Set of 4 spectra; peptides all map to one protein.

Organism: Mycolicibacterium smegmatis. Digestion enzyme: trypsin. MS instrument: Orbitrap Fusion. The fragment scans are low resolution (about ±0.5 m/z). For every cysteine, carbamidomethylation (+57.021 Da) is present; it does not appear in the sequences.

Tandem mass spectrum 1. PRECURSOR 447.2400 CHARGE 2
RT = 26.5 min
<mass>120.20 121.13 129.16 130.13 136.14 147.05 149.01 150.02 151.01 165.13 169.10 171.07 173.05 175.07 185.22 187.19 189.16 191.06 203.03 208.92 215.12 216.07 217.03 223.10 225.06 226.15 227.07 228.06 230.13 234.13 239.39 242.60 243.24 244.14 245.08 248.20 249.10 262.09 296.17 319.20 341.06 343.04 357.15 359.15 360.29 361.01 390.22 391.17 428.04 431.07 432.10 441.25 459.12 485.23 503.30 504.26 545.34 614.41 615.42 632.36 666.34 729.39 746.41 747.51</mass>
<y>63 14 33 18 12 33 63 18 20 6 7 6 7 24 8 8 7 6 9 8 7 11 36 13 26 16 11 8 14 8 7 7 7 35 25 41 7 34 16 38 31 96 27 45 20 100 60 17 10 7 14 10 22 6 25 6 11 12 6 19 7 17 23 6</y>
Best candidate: FNEIAATK
Assignment confidence: 0.99
Competing matches: -
Ions assigned:
y1+ +K: 147.05
y2+ +T: 248.20
y3+ +A: 319.20
y4+ +A: 390.22
y5+ +I: 503.30
y6+ +E: 632.36
y7+ +N: 746.41
b2+ +FN: 262.09
b3+ +E: 391.17
b4+ +I: 504.26
y1-H2O+: 129.16
y2-H2O+: 230.13
y5-H2O+: 485.23
b2-H2O+: 244.14
a2+: 234.13
b7-H2O+ or y7-NH3+: 729.39
y7+ isotope: 747.51

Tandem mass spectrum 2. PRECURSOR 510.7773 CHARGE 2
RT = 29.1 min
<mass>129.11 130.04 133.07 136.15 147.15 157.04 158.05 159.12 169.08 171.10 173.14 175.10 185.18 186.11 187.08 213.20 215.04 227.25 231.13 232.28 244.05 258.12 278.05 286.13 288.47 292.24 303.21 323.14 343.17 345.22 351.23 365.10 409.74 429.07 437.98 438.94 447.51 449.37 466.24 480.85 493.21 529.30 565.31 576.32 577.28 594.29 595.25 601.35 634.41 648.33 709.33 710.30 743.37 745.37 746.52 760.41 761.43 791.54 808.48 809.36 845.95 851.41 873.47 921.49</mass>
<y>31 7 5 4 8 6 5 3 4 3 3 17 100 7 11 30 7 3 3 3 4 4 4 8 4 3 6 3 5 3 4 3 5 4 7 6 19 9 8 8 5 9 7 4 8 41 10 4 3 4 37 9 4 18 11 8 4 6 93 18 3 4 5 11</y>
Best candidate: VIVDQYQR
Assignment confidence: 0.99
Competing matches: -
Ions assigned:
y1+ +R: 175.10
y2+ +Q: 303.21
y3+ +Y: 466.24
y4+ +Q: 594.29
y5+ +D: 709.33
y6+ +V: 808.48
y7+ +I: 921.49
b2+ +VI: 213.20
y2-NH3+: 286.13
y4-H2O+: 576.32
y4-NH3+: 577.28
a2+: 185.18
imm Y: 136.15
y4+ isotope: 595.25
y5+ isotope: 710.30
y6+ isotope: 809.36

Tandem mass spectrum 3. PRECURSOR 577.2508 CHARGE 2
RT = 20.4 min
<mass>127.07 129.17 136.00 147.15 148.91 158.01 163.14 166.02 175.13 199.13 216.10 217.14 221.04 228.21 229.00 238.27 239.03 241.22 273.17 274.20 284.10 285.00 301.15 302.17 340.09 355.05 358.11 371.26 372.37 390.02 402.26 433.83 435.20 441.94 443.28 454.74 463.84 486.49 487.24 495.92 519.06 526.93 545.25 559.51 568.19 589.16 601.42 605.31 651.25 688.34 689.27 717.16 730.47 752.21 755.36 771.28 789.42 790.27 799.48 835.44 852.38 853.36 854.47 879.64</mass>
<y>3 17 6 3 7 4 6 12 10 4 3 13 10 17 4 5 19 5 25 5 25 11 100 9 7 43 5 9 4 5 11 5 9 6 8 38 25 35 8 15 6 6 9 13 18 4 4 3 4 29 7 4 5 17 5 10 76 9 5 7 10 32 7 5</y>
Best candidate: YHTSDDIM(+15.99)R
Assignment confidence: 0.99
Competing matches: -
Ions assigned:
y1+ +R: 175.13
y3+ +IM(+15.99): 435.20
y6+ +SDD: 752.21
y7+ +T: 853.36
y8++ +H: 495.92
b2+ +YH: 301.15
b3+ +T: 402.26
y1-NH3+: 158.01
y7-H2O+: 835.44
b2-NH3+: 284.10
a2+: 273.17
p-H2O++: 568.19
y7+ isotope: 854.47

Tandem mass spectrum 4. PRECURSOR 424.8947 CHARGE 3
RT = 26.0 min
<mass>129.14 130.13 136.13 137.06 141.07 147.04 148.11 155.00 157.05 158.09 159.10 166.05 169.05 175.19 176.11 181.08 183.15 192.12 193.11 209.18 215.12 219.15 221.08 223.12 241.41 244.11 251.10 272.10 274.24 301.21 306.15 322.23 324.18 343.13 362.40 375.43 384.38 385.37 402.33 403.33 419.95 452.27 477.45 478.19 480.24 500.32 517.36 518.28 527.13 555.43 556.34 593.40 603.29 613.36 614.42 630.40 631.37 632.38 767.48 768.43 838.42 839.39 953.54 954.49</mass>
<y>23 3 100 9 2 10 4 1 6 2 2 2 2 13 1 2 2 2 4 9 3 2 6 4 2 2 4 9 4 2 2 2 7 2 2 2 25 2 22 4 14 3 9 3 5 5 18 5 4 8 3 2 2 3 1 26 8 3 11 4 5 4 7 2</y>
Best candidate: YGVDAHIDKVR
Assignment confidence: 0.99
Competing matches: -
Ions assigned:
y1+ +R: 175.19
y2+ +V: 274.24
y3+ +K: 402.33
y4+ +D: 517.36
y5+ +I: 630.40
y6+ +H: 767.48
y6++: 384.38
y7+ +A: 838.42
y7++: 419.95
y8+ +D: 953.54
y8++: 477.45
y10++ +GV: 555.43
b2+ +YG: 221.08
y1-H2O+: 157.05
y5-NH3+: 613.36
a2+: 193.11
imm Y: 136.13
y3+ isotope: 403.33
y4+ isotope: 518.28
y5-NH3+ isotope: 614.42
y5+ isotope: 631.37
y6+ isotope: 768.43
y8+ isotope: 954.49

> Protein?
Pyridine nucleotide-disulfide oxidoreductase dimerization region (gorA, I7G0D4).

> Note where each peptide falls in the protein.
YGVDAHIDKVR (66-76), YHTSDDIMR (159-167), FNEIAATK (219-226), VIVDQYQR (288-295).

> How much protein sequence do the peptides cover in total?
The sequence coverage is 36 of 461 residues, equal to 8%.